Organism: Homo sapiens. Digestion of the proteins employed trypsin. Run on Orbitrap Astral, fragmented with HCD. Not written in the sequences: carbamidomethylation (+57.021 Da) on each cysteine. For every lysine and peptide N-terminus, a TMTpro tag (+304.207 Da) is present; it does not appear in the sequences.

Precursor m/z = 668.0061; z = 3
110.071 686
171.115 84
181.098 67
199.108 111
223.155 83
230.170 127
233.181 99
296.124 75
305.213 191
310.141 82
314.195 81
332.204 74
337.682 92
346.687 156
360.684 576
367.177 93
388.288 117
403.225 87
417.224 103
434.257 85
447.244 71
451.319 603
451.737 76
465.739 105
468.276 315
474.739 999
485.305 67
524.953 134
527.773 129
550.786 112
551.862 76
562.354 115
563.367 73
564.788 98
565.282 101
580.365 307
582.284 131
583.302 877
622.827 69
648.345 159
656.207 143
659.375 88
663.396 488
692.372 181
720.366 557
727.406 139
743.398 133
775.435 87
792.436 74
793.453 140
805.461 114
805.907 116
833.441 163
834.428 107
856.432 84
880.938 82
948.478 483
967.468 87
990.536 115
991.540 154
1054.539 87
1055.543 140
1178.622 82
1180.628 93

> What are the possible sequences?
YDHLDPTEM(ox)EK
ID confidence: 0.99
Runners-up: none close

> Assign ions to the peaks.
y1 +K at 451.32 | y2 +E at 580.37 | y3 +M(ox) at 727.41 | y4 +E at 856.43 | y6 +PT at 1054.54 | y6(2+) at 527.77 | b1 +Y at 468.28 | b2 +D at 583.30 | b3 +H at 720.37 | b3(2+) at 360.68 | b4 +L at 833.44 | b4(2+) at 417.22 | b5 +D at 948.48 | b5(2+) at 474.74 | y2-H2O at 562.35 | y3-CH4SO at 663.40 | y4-CH4SO at 792.44 | y6-CH4SO at 990.54 | b5-H2O(2+) at 465.74 | b7-H2O(2+) at 564.79 | a3 at 692.37 | int. PT-H2O at 181.10 | int. PT at 199.11 | immonium H at 110.07 | intact tag at 305.21